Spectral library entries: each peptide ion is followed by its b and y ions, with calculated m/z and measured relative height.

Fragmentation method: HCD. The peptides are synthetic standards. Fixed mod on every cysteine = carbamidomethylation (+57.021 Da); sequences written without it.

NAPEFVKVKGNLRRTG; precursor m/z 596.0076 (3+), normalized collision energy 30
[186.087, 16] b2;
[283.140, 3] b3;
[500.804, 4] y9^2+;
[564.852, 10] y10^2+;
[614.386, 6] y11^2+;
[687.920, 27] y12^2+;
[752.441, 16] y13^2+;
[800.968, 100] y14^2+;
[836.486, 4] y15^2+

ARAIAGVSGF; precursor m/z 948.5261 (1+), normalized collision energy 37
[166.086, 40] y1;
[228.146, 100] b2;
[299.183, 45] b3;
[310.140, 43] y3;
[412.267, 50] b4;
[483.304, 58] b5;
[540.325, 53] b6

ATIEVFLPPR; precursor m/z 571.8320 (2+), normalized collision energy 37
[173.092, 14] b2;
[175.119, 25] y1;
[272.172, 7] y2;
[286.176, 4] b3;
[369.224, 96] y3;
[415.219, 17] b4;
[482.309, 38] y4;
[514.287, 3] b5;
[629.377, 100] y5;
[661.356, 1] b6;
[728.445, 75] y6;
[857.488, 72] y7;
[970.572, 18] y8;
[1071.620, 1] y9

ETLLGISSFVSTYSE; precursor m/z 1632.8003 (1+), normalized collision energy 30
[344.182, 49] b3;
[457.266, 24] b4;
[514.287, 100] b5;
[627.371, 93] b6;
[714.403, 25] b7;
[801.435, 27] b8;
[948.504, 18] b9;
[1047.572, 25] b10

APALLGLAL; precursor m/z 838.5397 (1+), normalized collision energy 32
[132.102, 1] y1;
[169.097, 39] b2;
[203.139, 9] y2;
[240.134, 62] b3;
[316.223, 2] y3;
[353.218, 100] b4;
[373.245, 3] y4;
[466.302, 44] b5;
[486.329, 10] y5;
[523.324, 78] b6;
[599.413, 4] y6;
[636.408, 69] b7;
[707.445, 29] b8;
[767.503, 4] y8

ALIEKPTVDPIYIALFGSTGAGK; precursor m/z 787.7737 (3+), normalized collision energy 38
[147.113, 39] y1;
[185.128, 92] b2;
[204.134, 39] y2;
[275.171, 18] y3;
[298.213, 71] b3;
[332.193, 46] y4;
[427.255, 21] b4;
[433.241, 45] y5;
[520.273, 27] y6;
[577.294, 92] y7;
[589.345, 11] b11^2+;
[724.362, 100] y8;
[837.446, 41] y9;
[908.484, 63] y10;
[1021.568, 26] y11;
[1340.746, 16] b12

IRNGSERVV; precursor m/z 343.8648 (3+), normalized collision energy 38
[118.086, 31] y1;
[217.155, 18] y2;
[270.192, 44] b2;
[373.256, 86] y3;
[384.235, 28] b3;
[407.220, 17] b7^2+;
[441.257, 28] b4;
[458.752, 25] y8^2+;
[502.298, 100] y4;
[528.289, 9] b5;
[589.330, 27] y5;
[646.352, 13] y6;
[657.331, 26] b6;
[760.395, 11] y7

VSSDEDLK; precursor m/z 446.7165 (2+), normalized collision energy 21
[147.113, 4] y1;
[187.108, 38] b2;
[260.197, 25] y2;
[504.266, 6] y4;
[619.293, 8] y5;
[633.236, 4] b6;
[706.325, 95] y6;
[793.357, 100] y7

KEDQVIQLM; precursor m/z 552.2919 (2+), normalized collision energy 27
[150.058, 54] y1;
[258.145, 1] b2;
[263.142, 53] y2;
[300.653, 3] b5^2+;
[357.195, 21] b6^2+;
[391.201, 10] y3;
[421.224, 16] b7^2+;
[477.766, 6] b8^2+;
[501.230, 6] b4;
[504.285, 3] y4;
[600.299, 53] b5;
[603.353, 1] y5;
[713.383, 59] b6;
[731.412, 1] y6;
[841.441, 100] b7;
[954.525, 36] b8